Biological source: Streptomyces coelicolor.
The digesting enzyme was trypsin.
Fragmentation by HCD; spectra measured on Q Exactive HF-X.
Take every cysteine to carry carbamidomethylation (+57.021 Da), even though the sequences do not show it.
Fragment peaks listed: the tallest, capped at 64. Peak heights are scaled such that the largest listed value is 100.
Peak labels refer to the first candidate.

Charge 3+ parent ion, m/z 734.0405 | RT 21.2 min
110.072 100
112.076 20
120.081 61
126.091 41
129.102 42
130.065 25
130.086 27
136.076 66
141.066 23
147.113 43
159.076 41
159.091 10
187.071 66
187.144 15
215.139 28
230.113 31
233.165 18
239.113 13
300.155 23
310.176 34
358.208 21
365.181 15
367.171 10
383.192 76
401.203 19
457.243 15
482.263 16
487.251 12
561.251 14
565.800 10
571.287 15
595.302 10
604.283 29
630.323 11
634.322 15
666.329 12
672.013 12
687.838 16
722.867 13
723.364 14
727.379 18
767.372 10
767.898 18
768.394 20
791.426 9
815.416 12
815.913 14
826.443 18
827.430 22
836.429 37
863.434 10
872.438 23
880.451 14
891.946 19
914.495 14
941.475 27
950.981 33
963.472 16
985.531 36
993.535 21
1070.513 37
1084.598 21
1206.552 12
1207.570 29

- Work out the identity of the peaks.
  y1: 147.113
y2: 310.176
y3: 457.243
y4: 571.287
y5: 727.379
y6: 826.443
y7: 941.475
y8: 1070.513
y9: 1207.570
y12^2: 767.898
y13^2: 836.429
y15^2: 950.981
y15^3: 634.322
y16^3: 672.013
b2: 187.071
b3: 300.155
b4: 401.203
b7: 767.372
b8: 880.451
b9: 993.535
b10^2: 565.800
b11^2: 630.323
b12^2: 687.838
b14^2: 815.416
b15^2: 872.438
y1-H2O: 129.102
y1-NH3: 130.086
y13-H2O^2: 827.430
y14-NH3^2: 891.946
b4-H2O: 383.192
b8-NH3: 863.434
a2: 159.076
internal-IT-CO: 187.144
internal-IT: 215.139
internal-TQ: 230.113
internal-HT: 239.113
internal-TQH: 367.171
imm(H): 110.072
imm(F): 120.081
imm(Y): 136.076
y12^2 M+1: 768.394
b14^2 M+1: 815.913

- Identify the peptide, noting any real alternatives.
  GEITQHTLLHEDVK[Formyl]NFYK
Estimated confidence: strong, 90%